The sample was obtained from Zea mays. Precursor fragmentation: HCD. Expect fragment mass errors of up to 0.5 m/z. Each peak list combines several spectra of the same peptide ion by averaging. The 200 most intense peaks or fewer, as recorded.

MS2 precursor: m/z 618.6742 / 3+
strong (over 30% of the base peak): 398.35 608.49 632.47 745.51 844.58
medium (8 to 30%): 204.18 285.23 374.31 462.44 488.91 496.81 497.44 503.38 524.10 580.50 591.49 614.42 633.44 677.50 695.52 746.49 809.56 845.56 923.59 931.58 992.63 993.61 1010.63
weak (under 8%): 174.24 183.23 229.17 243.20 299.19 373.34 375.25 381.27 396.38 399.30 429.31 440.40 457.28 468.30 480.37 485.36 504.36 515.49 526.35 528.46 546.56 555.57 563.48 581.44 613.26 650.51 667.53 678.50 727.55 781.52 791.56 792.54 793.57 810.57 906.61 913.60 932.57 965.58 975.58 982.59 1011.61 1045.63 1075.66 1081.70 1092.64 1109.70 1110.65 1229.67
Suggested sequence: QRIPLSNNSVIEEGLGK (0.99)
Modified residues: none; Formula: C79H136N24O27; Monoisotopic mass: 1853.0007 Da; Explained intensity: 80%; Order not shown by the fragments: Q1-R2, P4-L5, G14-L15, G16-K17
Ions assigned: [(204.18, "y2"), (285.23, "b2"), (373.34, "y7^2"), (374.31, "y4"), (375.25, "y4 13C"), (381.27, "b3-NH3"), (398.35, "b3"), (399.30, "b3 13C"), (462.44, "b8^2"), (485.36, "y5-H2O"), (496.81, "b9-H2O^2"), (503.38, "y5"), (504.36, "y5 13C"), (555.57, "b10^2"), (580.50, "y11^2 or a5"), (591.49, "b5-NH3"), (608.49, "b5"), (614.42, "y6-H2O"), (632.47, "y6"), (633.44, "y6 13C"), (677.50, "b6-H2O"), (695.52, "b6"), (727.55, "y7-H2O"), (745.51, "y7"), (746.49, "y7 13C"), (781.52, "a7"), (791.56, "b7-H2O"), (792.54, "b7-NH3"), (793.57, "b7-NH3 13C"), (809.56, "b7"), (810.57, "b7 13C"), (844.58, "y8"), (845.56, "y8 13C"), (906.61, "b8-NH3"), (913.60, "y9-H2O"), (923.59, "b8"), (931.58, "y9"), (932.57, "y9 13C"), (992.63, "b9-H2O"), (993.61, "b9-H2O 13C"), (1010.63, "b9"), (1011.61, "b9 13C"), (1045.63, "y10"), (1092.64, "b10-NH3"), (1109.70, "b10"), (1110.65, "b10 13C")]